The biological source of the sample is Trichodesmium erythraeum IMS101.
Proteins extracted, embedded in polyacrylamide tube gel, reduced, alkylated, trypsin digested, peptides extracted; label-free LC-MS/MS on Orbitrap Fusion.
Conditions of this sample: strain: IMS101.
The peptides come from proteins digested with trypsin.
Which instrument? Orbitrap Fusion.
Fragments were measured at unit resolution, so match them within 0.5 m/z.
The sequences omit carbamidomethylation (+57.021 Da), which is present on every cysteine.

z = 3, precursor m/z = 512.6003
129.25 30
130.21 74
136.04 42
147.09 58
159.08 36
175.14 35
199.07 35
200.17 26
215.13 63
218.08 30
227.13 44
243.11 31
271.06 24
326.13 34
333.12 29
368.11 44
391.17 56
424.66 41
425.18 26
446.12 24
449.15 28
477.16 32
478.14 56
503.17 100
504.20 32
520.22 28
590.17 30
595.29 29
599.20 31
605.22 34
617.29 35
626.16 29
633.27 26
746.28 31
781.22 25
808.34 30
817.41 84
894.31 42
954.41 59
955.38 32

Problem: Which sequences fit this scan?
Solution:
#1 LEPEIHALNDWAK, secure

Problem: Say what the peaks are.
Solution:
* 147.09 = y1
* 159.08 = imm. W
* 215.13 = a2
* 218.08 = y2
* 243.11 = b2
* 478.14 = y8^2
* 599.20 = y10^2
* 633.27 = y5
* 746.28 = y6
* 817.41 = y7
* 954.41 = y8
* 955.38 = y8+i

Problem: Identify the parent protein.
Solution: Exoribonuclease II (Tery_3730, Q10Y88), residues 401 to 413.

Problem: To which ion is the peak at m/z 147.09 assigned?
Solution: That's y1 at m/z 147.09, in other words the last residue (K), charge 1+.

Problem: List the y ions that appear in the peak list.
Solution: y1, y2, y5, y6, y7, y8 and y10.